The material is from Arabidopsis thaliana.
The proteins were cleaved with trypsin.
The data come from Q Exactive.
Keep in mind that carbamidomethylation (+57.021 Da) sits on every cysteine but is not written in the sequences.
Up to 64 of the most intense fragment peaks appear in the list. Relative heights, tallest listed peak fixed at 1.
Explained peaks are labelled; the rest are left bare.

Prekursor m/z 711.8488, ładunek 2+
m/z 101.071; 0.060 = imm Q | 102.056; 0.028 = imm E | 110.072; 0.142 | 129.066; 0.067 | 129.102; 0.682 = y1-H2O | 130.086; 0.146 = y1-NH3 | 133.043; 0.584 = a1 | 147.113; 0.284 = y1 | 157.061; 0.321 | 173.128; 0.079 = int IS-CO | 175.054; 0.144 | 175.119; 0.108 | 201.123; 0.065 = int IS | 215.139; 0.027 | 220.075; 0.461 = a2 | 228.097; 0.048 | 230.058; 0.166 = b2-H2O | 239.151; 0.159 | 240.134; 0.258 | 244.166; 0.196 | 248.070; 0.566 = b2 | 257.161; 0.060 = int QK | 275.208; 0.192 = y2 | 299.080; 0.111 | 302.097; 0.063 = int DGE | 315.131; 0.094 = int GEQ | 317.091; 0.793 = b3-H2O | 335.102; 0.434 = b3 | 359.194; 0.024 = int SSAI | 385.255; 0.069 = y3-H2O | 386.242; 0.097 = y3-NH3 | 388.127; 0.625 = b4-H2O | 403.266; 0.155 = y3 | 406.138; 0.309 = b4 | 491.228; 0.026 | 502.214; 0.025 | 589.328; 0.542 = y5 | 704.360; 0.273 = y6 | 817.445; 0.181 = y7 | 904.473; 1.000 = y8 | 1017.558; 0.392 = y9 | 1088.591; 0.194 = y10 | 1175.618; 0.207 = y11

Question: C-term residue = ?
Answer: That is lysine (K).

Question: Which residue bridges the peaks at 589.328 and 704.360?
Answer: The spacing of 115.032 matches aspartate (D), whose residue mass is 115.027.

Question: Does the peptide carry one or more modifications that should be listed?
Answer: Modifications to report: none.

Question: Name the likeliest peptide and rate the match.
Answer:
#1 CSSAISLDGEQKK: high, 99%

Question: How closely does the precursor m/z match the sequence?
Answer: Calc. m/z 711.8483, error +0.7 ppm.

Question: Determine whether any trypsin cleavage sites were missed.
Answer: It contains 1, located after K12.

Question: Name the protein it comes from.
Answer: Vesicle transport v-SNARE 11 (VTI11, Q9SEL6), residues 23 to 35; number of other genes with the same peptide: 3.

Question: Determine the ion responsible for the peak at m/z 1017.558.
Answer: Ion: y9. m/z: 1017.558. Corresponds to the last 9 residues (ISLDGEQKK), charge 1+.